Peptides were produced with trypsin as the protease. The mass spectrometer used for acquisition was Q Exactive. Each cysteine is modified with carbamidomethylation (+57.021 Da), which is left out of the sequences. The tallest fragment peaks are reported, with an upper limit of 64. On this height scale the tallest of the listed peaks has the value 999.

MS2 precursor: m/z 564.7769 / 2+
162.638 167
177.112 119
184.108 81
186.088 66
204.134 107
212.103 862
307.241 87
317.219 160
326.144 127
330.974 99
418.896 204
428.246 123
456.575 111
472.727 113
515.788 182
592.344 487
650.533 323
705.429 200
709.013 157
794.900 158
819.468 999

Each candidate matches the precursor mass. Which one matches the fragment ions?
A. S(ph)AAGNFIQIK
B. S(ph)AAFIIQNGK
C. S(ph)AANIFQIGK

Selected: C, S(ph)AANIFQIGK. Matches among the b and y ions: 1 for A, 2 for B and 5 for C.

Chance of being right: 0.99
Interpreted peaks:
186.088 internal AN
204.134 y2
212.103 b3-H3PO4
317.219 y3
326.144 b4-H3PO4
428.246 y4-NH3
515.788 p-H3PO4++
592.344 y5
705.429 y6
819.468 y7